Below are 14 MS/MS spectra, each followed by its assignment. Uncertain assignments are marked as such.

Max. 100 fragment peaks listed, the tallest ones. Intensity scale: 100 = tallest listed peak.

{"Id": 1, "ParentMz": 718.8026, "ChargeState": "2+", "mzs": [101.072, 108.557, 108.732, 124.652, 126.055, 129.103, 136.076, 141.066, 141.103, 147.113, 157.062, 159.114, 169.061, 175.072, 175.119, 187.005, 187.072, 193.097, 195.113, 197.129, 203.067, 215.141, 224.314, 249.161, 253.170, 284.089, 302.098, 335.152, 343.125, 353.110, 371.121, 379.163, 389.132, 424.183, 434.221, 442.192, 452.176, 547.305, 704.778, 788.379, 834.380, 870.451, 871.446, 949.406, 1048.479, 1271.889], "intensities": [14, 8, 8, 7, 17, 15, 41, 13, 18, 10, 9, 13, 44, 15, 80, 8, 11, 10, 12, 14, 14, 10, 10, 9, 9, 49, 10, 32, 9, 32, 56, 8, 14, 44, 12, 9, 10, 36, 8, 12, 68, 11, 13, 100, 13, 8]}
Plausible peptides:
* EGDSVDGS[+27.9949]DLVC[+57.0215]R, probable, 85%
Modified residues: formylation on S8 and carbamidomethylation on C12 | Elemental formula: C55H89N17O26S | Monoisotopic mass: 1435.5885 Da | Mass error: +1.5 ppm | Share of listed intensity explained: 57%
Assignments: {"y1": 175.119, "y2": 335.152, "y3": 434.221, "y4": 547.305, "y7": 834.380, "y8": 949.406, "y9": 1048.479, "b2": 187.072, "b3": 302.098, "b4": 389.132, "b2-18": 169.061, "b3-18": 284.089, "b4-18": 371.121, "internal DS-28": 175.072, "internal DS": 203.067}

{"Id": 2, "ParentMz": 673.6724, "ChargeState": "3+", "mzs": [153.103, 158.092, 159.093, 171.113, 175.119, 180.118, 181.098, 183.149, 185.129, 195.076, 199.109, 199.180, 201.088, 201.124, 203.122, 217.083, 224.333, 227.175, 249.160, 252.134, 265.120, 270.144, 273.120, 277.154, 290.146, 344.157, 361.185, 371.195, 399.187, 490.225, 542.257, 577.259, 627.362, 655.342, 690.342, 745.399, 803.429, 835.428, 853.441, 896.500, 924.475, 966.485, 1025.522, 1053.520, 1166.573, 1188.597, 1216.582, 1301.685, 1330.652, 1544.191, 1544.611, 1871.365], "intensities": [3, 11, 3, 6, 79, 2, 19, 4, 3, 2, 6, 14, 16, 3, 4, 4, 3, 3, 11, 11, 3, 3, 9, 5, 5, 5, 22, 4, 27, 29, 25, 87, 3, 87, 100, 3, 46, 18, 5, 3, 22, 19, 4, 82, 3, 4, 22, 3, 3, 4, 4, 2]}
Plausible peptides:
* [+27.9949]-LRDEIPTAEYLISEADR, probable, 85%
Modified residues: formylation on the N-terminus | Elemental formula: C87H139N23O32 | Monoisotopic mass: 2017.9956 Da | Mass error: -0.1 ppm | Share of listed intensity explained: 94%
Assignments: {"y1": 175.119, "y2": 290.146, "y3": 361.185, "y3^2": 181.098, "y4": 490.225, "y5": 577.259, "y6": 690.342, "y7": 803.429, "y8": 966.485, "y10": 1166.573, "b4": 542.257, "b5": 655.342, "b7": 853.441, "b8": 924.475, "b9": 1053.520, "b10": 1216.582, "y1-17": 158.092, "y2-17": 273.120, "y3-17": 344.157, "b7-18": 835.428, "a9": 1025.522, "a10": 1188.597, "internal PT-28": 171.113, "internal PT": 199.109, "internal LI-28": 199.180, "internal AE": 201.088, "internal IS": 201.124, "internal SE": 217.083, "internal LI": 227.175, "internal YL-28": 249.160, "internal PTA-18": 252.134, "internal PTA": 270.144, "internal YL": 277.154, "internal PTAE": 399.187}

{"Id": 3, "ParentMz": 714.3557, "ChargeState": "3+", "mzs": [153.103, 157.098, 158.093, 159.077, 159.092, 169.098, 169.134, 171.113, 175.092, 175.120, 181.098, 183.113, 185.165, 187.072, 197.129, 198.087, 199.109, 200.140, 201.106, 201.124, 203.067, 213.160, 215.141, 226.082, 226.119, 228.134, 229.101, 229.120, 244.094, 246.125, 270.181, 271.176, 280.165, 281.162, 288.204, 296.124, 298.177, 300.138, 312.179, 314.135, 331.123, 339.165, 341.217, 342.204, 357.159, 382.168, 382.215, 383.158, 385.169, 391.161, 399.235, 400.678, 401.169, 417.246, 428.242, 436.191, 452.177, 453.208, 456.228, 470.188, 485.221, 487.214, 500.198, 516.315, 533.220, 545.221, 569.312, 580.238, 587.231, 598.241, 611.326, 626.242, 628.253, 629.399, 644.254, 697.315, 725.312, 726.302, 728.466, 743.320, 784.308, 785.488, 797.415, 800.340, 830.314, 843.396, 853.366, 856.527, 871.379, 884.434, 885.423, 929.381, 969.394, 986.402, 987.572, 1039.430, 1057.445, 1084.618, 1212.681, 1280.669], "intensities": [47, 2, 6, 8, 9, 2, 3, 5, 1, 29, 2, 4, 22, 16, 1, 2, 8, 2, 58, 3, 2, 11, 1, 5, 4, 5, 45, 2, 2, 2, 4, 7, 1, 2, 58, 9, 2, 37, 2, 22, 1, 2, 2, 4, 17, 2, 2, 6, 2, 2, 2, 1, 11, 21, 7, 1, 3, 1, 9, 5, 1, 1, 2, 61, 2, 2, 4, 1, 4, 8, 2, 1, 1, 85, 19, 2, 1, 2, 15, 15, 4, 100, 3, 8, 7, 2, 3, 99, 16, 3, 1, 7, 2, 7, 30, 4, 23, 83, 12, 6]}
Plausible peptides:
* ADPTDSS[+27.9949]QVGAPMAGVLVELR, favoured, 80%
* ADPTDS[+27.9949]SQVGAPMAGVLVELR, outside chance, 5%
Too few site-determining ions to place the modification firmly.
Assignments, assuming the first: {"y1": 175.120, "y2": 288.204, "y3": 417.246, "y4": 516.315, "y5": 629.399, "y6": 728.466, "y7": 785.488, "y8": 856.527, "y9": 987.572, "y10": 1084.618, "y12": 1212.681, "b2": 187.072, "b4": 385.169, "b5": 500.198, "b6": 587.231, "b8": 830.314, "b9": 929.381, "b10": 986.402, "b11": 1057.445, "y1-17": 158.093, "y2-17": 271.176, "y3-18": 399.235, "b11-18": 1039.430, "a2": 159.077, "internal VG": 157.098, "internal AP": 169.098, "internal PT-28": 171.113, "internal PT-18": 181.098, "internal VL-28": 185.165, "internal PT": 199.109, "internal QV-28": 200.140, "internal PM-28": 201.106, "internal VE-28": 201.124, "internal DS": 203.067, "internal VL": 213.160, "internal S[+27.9949]Q-18": 226.082, "internal GAP": 226.119, "internal QV": 228.134, "internal PM": 229.101, "internal VE": 229.120, "internal S[+27.9949]Q": 244.094, "internal GVL": 270.181, "internal DPT-18": 296.124, "internal APM": 300.138, "internal DPT": 314.135, "internal SS[+27.9949]Q": 331.123, "internal AGVL": 341.217, "internal LVE": 342.204, "internal GAPM": 357.159, "internal PTDS": 401.169, "internal PMAGV": 456.228, "internal PMAGVL": 569.312, "internal PTDSS[+27.9949]Q": 644.254}

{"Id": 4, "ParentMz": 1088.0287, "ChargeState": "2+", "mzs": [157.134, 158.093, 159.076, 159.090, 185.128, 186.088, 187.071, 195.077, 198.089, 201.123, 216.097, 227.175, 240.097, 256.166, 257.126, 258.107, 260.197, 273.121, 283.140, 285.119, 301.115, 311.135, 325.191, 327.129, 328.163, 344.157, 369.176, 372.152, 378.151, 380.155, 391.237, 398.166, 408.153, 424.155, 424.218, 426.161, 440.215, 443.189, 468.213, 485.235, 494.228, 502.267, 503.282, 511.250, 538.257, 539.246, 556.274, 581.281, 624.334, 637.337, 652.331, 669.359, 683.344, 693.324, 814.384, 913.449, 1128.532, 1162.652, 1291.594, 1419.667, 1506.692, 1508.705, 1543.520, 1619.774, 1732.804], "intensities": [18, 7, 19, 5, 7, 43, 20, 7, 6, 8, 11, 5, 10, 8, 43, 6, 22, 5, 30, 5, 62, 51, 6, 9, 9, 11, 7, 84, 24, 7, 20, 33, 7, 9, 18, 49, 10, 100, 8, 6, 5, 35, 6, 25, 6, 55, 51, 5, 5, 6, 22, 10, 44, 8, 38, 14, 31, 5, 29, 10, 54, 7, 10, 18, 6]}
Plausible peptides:
* DANAALLSQYSQVMYT[+27.9949]MLK, probable, 90%
Modified residues: formylation on T16 | Elemental formula: C95H151N23O31S2 | Monoisotopic mass: 2174.0388 Da | Mass error: +1.9 ppm | Share of listed intensity explained: 70%
Assignments: {"y2": 260.197, "y3": 391.237, "y5": 683.344, "y6": 814.384, "y7": 913.449, "y11": 1419.667, "y12": 1506.692, "y13": 1619.774, "b2": 187.071, "b3": 301.115, "b4": 372.152, "b5": 443.189, "b6": 556.274, "b7": 669.359, "y4-18": 502.267, "b5-17": 426.161, "b6-18": 538.257, "b6-17": 539.246, "b7-17": 652.331, "a2": 159.076, "a3": 273.121, "a4": 344.157, "internal AL-28": 157.134, "internal AN-28": 158.093, "internal AL": 185.128, "internal AN": 186.088, "internal SQ-18": 198.089, "internal LS": 201.123, "internal SQ": 216.097, "internal LL": 227.175, "internal AAL": 256.166, "internal ANA": 257.126, "internal ANAA": 328.163, "internal MYT[+27.9949]": 424.155}

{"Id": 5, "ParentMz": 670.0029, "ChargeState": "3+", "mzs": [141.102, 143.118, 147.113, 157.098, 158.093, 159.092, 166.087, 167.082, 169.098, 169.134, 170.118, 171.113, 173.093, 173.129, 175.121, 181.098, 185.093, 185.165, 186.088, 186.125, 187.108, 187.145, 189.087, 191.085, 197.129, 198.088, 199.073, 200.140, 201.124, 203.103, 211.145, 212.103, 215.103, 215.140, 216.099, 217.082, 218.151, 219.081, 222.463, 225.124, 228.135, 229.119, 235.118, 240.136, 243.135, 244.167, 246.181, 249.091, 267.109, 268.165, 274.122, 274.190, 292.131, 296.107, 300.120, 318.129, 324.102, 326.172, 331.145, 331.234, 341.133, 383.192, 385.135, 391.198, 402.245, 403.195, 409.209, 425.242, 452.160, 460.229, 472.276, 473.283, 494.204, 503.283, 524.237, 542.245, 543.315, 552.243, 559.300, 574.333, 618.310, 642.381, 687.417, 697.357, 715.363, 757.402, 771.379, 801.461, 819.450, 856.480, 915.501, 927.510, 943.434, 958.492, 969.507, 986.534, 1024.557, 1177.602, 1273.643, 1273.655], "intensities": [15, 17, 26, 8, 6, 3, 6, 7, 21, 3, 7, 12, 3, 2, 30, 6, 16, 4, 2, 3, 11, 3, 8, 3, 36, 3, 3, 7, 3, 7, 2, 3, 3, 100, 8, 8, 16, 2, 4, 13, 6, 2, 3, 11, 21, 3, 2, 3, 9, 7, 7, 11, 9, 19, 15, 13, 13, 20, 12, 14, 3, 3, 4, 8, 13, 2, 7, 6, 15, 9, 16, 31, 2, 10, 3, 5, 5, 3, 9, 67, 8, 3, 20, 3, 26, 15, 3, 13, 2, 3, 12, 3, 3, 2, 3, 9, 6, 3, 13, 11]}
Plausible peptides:
* EITTDVNTM[+15.9949]ANNLTAQVR at M+1, probable, 90%
Modified residues: oxidation on M9 | Elemental formula: C81H139N25O32S | Monoisotopic mass: 2005.9739 Da | Share of listed intensity explained: 42%
Assignments: {"y1": 175.121, "y2": 274.190, "y3": 402.245, "y4": 473.283, "y5": 574.333, "y6": 687.417, "y7": 801.461, "y8": 915.501, "y9": 986.534, "b2": 243.135, "y1-17": 158.093, "y9-17": 969.507, "y13-18^2": 715.363, "b2-18": 225.124, "b3-18": 326.172, "b5-18": 542.245, "a2": 215.140, "internal TTD-18": 300.120, "internal TTD": 318.129}

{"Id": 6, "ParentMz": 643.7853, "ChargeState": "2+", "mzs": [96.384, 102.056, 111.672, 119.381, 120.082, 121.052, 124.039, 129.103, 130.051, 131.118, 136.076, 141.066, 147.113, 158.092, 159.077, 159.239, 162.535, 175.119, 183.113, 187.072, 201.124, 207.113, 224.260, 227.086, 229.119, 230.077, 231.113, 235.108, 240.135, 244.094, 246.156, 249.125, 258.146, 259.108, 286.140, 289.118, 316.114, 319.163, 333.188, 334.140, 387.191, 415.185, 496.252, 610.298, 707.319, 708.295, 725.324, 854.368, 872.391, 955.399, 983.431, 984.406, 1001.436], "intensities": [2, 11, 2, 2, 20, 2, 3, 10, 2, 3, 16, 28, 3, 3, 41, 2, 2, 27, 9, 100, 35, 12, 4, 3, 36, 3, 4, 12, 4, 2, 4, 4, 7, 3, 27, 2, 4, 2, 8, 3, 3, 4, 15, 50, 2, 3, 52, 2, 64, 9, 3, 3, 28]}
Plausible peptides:
* GEVEFN[+0.9840]NYSAR, secure, 98%
Modified residues: deamidation on N6 | Elemental formula: C55H79N15O21 | Monoisotopic mass: 1285.5575 Da | Mass error: -1.1 ppm | Share of listed intensity explained: 80%
Assignments: {"y1": 175.119, "y2": 246.156, "y3": 333.188, "y4": 496.252, "y5": 610.298, "y6": 725.324, "y7": 872.391, "y8": 1001.436, "b2": 187.072, "b3": 286.140, "b4": 415.185, "y1-17": 158.092, "y6-17": 708.295, "y8-18": 983.431, "y8-17": 984.406, "a2": 159.077, "a3": 258.146, "a4": 387.191, "internal EV-28": 201.124, "internal EV": 229.119, "internal N[+0.9840]N": 230.077, "Imm-E": 102.056, "Imm-F": 120.082, "Imm-Y": 136.076}

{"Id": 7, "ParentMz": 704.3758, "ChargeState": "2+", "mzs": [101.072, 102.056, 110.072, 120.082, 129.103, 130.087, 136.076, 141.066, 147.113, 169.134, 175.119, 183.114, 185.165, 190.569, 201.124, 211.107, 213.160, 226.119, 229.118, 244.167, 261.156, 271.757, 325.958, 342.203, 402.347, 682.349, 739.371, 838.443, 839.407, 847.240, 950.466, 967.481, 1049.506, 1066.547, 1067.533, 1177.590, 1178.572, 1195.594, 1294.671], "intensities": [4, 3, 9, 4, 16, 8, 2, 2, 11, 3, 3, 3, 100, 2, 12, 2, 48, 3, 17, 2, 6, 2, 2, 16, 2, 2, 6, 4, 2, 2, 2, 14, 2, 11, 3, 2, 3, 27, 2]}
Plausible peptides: unknown

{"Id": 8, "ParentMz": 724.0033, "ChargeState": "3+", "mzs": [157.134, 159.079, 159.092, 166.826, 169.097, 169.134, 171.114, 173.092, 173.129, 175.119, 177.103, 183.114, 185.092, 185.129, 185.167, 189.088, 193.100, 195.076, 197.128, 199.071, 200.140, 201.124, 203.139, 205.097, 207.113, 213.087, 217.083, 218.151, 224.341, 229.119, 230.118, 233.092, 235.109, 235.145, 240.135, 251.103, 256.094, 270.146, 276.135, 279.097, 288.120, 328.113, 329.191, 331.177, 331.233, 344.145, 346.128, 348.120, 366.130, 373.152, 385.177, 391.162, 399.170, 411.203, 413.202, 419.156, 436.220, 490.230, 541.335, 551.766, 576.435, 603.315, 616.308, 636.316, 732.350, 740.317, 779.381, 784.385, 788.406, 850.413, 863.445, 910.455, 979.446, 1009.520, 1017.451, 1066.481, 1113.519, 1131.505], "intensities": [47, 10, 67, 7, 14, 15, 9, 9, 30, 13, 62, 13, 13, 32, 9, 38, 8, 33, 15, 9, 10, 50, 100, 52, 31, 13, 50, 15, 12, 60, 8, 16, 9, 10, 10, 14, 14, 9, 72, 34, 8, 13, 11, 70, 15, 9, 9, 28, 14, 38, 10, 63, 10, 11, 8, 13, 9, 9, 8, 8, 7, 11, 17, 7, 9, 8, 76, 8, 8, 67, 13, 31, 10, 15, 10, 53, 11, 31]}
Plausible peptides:
* IDAGFVEGDTVSEAYD[-18.0106]GMIAK, probable, 85%
Modified residues: dehydration on D16 | Elemental formula: C95H144N22O34S | Monoisotopic mass: 2168.9936 Da | Mass error: -2.5 ppm | Share of listed intensity explained: 31%
Assignments: {"y2": 218.151, "y3": 331.233, "y6": 616.308, "y7": 779.381, "y8": 850.413, "y9": 979.446, "y9^2": 490.230, "y10": 1066.481, "b2": 229.119, "b6": 603.315, "b7": 732.350, "y2-18": 200.140, "a2": 201.124, "internal AGF": 276.135, "internal SEA": 288.120, "internal DAGF": 391.162, "internal D[-18.0106]GMI": 399.170}

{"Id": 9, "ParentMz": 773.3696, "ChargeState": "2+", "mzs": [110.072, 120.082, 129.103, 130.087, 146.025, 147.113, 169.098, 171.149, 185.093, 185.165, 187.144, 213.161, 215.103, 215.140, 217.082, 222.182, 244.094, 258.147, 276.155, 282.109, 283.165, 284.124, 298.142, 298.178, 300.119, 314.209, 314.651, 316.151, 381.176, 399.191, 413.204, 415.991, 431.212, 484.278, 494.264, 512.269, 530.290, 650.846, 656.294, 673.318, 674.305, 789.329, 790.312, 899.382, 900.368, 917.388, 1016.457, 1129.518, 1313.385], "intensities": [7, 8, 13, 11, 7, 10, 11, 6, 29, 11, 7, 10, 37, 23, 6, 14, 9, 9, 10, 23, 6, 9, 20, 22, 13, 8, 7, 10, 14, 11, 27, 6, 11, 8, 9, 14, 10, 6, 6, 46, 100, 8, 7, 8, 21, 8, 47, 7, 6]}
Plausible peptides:
* VDTTLVQDPADN[+0.9840]EK, probable, 95%
Modified residues: deamidation on N12 | Elemental formula: C64H104N16O28 | Monoisotopic mass: 1544.7206 Da | Mass error: +2.6 ppm | Share of listed intensity explained: 62%
Assignments: {"y1": 147.113, "y2": 276.155, "y6": 674.305, "y7": 789.329, "y8": 917.388, "y9": 1016.457, "b2": 215.103, "b3": 316.151, "b5": 530.290, "y1-18": 129.103, "y1-17": 130.087, "y2-18": 258.147, "y6-18": 656.294, "y8-18": 899.382, "y8-17": 900.368, "b3-18": 298.142, "b4-18": 399.191, "b5-18": 512.269, "internal PA": 169.098, "internal LV-28": 185.165, "internal TL-28": 187.144, "internal LV": 213.161, "internal TL": 215.140, "internal DT": 217.082, "internal QD": 244.094, "internal DPA": 284.124, "internal TLV": 314.209, "internal DTTL": 431.212}

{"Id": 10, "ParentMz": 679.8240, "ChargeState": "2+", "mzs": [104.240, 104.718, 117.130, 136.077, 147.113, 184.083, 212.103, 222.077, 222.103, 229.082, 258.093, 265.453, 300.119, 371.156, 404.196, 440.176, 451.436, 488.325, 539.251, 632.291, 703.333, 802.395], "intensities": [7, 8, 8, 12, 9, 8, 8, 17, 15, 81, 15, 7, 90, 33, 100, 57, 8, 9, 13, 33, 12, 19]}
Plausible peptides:
* [+27.9949]-EAAASVVAPMPC[+57.0215]K, probable, 90%
Modified residues: formylation on the N-terminus and carbamidomethylation on C12 | Elemental formula: C57H95N15O19S2 | Monoisotopic mass: 1357.6370 Da | Mass error: -2.6 ppm | Share of listed intensity explained: 81%
Assignments: {"y1": 147.113, "y3": 404.196, "y5": 632.291, "y6": 703.333, "y7": 802.395, "b2": 229.082, "b3": 300.119, "b4": 371.156, "b5-18": 440.176, "b6-18": 539.251, "internal PC[+57.0215]": 258.093}

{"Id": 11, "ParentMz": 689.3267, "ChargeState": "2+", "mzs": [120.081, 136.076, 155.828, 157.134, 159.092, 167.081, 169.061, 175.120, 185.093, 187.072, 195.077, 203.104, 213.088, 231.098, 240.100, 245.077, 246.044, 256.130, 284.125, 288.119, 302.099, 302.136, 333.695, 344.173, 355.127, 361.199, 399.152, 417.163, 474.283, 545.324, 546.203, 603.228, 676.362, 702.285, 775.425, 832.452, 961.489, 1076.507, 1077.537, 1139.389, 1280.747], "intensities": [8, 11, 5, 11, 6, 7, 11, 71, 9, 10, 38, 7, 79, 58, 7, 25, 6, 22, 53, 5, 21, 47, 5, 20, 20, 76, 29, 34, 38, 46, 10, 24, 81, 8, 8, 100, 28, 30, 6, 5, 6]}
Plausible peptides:
* [+27.9949]-TTADEGVMALWR, probable, 90%
Modified residues: formylation on the N-terminus | Elemental formula: C59H92N16O20S | Monoisotopic mass: 1376.6395 Da | Mass error: -0.4 ppm | Share of listed intensity explained: 83%
Assignments: {"y1": 175.120, "y2": 361.199, "y3": 474.283, "y4": 545.324, "y5": 676.362, "y6": 775.425, "y7": 832.452, "y8": 961.489, "y9": 1076.507, "b2": 231.098, "b3": 302.136, "b4": 417.163, "b5": 546.203, "b6": 603.228, "y2-17": 344.173, "b2-18": 213.088, "b3-18": 284.125, "b4-18": 399.152, "a2": 203.104, "internal AD": 187.072, "internal DE": 245.077, "internal TAD": 288.119, "internal DEG": 302.099, "Imm-W": 159.092}

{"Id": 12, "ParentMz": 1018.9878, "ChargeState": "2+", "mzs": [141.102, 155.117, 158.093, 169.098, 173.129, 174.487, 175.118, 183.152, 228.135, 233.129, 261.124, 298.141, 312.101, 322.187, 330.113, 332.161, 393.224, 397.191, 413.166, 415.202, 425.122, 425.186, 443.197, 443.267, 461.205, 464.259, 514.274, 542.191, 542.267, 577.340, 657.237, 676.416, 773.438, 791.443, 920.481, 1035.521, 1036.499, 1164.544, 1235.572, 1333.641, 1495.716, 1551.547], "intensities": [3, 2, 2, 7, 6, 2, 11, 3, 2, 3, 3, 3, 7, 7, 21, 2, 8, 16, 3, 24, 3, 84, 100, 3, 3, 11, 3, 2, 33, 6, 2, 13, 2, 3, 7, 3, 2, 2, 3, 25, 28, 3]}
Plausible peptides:
* C[+39.9949]VSLVYPAEDEDVIAAFR, favoured, 70%
Assignments: {"y1": 175.118, "y2": 322.187, "y3": 393.224, "y4": 464.259, "y5": 577.340, "y6": 676.416, "y7": 791.443, "y8": 920.481, "y9": 1035.521, "y10": 1164.544, "y11": 1235.572, "y13": 1495.716, "b3": 330.113, "b4": 443.197, "b5": 542.267, "y1-17": 158.093, "y7-18": 773.438, "b3-18": 312.101, "b4-18": 425.186, "a4": 415.202, "internal PA-28": 141.102, "internal PA": 169.098, "internal YP-28": 233.129, "internal YP": 261.124, "internal PAE": 298.141, "internal YPA": 332.161, "internal PAED": 413.166, "internal YPAE": 461.205, "internal PAEDED": 657.237}

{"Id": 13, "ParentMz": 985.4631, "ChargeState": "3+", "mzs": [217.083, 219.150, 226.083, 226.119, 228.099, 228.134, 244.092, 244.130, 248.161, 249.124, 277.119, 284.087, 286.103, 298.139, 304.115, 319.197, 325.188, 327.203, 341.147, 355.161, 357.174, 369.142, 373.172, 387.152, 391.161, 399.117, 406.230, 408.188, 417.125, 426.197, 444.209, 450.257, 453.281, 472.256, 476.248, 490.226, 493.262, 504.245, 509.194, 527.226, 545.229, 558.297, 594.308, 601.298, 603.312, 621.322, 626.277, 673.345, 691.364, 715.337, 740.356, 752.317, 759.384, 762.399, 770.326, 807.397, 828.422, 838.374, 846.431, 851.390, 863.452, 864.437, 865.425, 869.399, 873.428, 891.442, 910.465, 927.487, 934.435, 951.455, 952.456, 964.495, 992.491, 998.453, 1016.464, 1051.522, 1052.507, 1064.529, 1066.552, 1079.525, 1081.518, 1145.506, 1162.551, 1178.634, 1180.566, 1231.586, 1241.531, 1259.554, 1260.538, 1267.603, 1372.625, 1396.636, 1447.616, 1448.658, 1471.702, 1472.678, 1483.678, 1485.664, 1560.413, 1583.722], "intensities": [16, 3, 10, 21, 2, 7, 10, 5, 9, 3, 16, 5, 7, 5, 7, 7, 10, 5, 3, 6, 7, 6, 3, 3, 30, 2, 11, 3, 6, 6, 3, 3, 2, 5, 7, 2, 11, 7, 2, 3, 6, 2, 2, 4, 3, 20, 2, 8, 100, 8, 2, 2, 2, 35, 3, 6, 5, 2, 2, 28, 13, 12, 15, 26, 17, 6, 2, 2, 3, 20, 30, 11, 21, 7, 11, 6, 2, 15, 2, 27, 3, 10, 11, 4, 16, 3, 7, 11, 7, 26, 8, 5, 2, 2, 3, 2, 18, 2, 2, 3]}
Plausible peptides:
* EGDDKPQVFENIVSESTS[+27.9949]TTAPTSSATK, outside chance, 35%
* EGDDKPQVFENIVSESTSTT[+27.9949]APTSSATK, outside chance, 25%
* EGDDKPQVFENIVSESTST[+27.9949]TAPTSSATK, outside chance, 15%
* EGDDKPQVFENIVSEST[+27.9949]STTAPTSSATK, outside chance, 10%
Too few site-determining ions to place the modification firmly.
Assignments, assuming the first: {"y2": 248.161, "y3": 319.197, "y4": 406.230, "y5": 493.262, "y6": 594.308, "y7": 691.364, "y8": 762.399, "y9": 863.452, "y10": 964.495, "y11": 1079.525, "y12": 1180.566, "y13": 1267.603, "y14": 1396.636, "y15": 1483.678, "b4": 417.125, "b5": 545.229, "b7": 770.326, "b8": 869.399, "b9": 1016.464, "b10": 1145.506, "b11": 1259.554, "b12": 1372.625, "b13": 1471.702, "y7-18": 673.345, "y9-17": 846.431, "y12-18": 1162.551, "b3-18": 284.087, "b4-18": 399.117, "b7-18": 752.317, "b8-18": 851.390, "b8-18^2": 426.197, "b9-18": 998.453, "b11-18": 1241.531, "internal SE": 217.083, "internal EN-18": 226.083, "internal PQ": 226.119, "internal QV": 228.134, "internal EN": 244.092, "internal DK": 244.130, "internal FE-28": 249.124, "internal FE": 277.119, "internal SES-18": 286.103, "internal SES": 304.115, "internal PQV": 325.188, "internal NIV": 327.203, "internal PTSS": 373.172, "internal FEN": 391.161, "internal PTSSA": 444.209, "internal KPQV": 453.281, "internal PQVF": 472.256, "internal QVFE": 504.245, "internal PQVFE": 601.298, "internal PQVFEN": 715.337}

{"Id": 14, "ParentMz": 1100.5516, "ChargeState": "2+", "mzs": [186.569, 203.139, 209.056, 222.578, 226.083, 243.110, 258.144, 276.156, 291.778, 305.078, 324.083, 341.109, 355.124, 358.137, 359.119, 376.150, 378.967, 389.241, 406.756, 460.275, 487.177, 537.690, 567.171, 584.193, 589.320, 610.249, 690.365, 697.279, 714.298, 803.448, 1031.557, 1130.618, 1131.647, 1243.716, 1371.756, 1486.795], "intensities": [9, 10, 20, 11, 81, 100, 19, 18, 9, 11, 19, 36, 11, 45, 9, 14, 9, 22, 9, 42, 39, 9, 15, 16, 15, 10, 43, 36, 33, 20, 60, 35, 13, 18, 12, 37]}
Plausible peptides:
* NQDENIDQLVS[+27.9949]ILTEALEK, probable, 90%
Modified residues: formylation on S11 | Elemental formula: C93H154N24O37 | Monoisotopic mass: 2199.0907 Da | Mass error: -0.9 ppm | Share of listed intensity explained: 80%
Assignments: {"y2": 276.156, "y3": 389.241, "y4": 460.275, "y5": 589.320, "y6": 690.365, "y7": 803.448, "y9": 1031.557, "y10": 1130.618, "y11": 1243.716, "y12": 1371.756, "y13": 1486.795, "b2": 243.110, "b3": 358.137, "b4": 487.177, "b6": 714.298, "y2-18": 258.144, "b2-17": 226.083, "b3-17": 341.109, "b5-17": 584.193, "b6-17": 697.279, "internal DEN": 359.119}

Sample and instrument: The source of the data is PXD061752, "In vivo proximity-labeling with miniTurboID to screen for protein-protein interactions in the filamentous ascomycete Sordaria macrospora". The sample was prepared from Sordaria macrospora. For digestion, trypsin was used. Measurements were performed with Q Exactive HF as the instrument. Fragment peaks have been charge-reduced to 1+ wherever their charge could be determined.